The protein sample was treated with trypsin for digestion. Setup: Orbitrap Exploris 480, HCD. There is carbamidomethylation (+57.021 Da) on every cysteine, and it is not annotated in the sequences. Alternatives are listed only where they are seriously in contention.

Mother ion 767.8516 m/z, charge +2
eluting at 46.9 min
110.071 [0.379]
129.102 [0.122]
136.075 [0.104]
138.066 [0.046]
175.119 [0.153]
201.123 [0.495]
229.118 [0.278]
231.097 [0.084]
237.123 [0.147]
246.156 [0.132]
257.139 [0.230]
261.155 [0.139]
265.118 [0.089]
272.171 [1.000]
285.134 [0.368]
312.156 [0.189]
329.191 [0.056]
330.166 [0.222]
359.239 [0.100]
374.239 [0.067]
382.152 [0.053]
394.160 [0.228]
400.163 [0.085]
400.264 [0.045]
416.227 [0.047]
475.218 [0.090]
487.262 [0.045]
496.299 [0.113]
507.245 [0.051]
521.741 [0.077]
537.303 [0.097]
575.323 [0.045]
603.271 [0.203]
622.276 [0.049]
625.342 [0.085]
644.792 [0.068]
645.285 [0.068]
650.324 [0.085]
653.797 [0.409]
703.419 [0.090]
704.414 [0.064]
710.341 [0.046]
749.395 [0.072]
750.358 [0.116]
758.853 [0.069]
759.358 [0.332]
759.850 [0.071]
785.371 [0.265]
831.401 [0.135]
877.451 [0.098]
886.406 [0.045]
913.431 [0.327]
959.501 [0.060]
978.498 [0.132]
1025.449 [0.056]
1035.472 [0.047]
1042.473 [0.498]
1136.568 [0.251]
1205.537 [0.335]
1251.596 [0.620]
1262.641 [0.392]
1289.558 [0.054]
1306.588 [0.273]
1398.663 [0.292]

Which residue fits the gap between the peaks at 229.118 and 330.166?
The residue mass of threonine (T) is 101.048, which matches the gap of 101.048.

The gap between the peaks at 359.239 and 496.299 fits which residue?
They sit 137.060 apart, and that matches histidine (H) (residue mass 137.059).

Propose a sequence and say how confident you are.
DITYEQCEHLAR (99%)

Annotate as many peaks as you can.
ion	m/z
imm(H)	110.071
imm(Y)	136.075
y1	175.119
a2	201.123
b2	229.118
TY-CO internal	237.123
y2	246.156
TY internal	265.118
b3-H2O	312.156
b3	330.166
y3	359.239
TYE internal	394.160
b4-H2O	475.218
y4	496.299
ITYE internal	507.245
y8²⁺	521.741
y9²⁺	603.271
b5	622.276
y5	625.342
y10-H2O²⁺	644.792
y10²⁺	653.797
y11²⁺	710.341
p-H2O²⁺	758.853
y6	785.371
y7	913.431
y8-NH3	1025.449
y8	1042.473
y9	1205.537
b10	1289.558
y10	1306.588
Further peaks fit a co-eluting peptide: HFDGTTGAVYASPGR (2+, m/z 768.36): b2 285.134, y3 329.191, b3 400.163, y4 416.227, y5 487.262, y6 650.324, y7 749.395, y9 877.451, b9 886.406, y10 978.498, y12 1136.568, y13 1251.596, y14 1398.663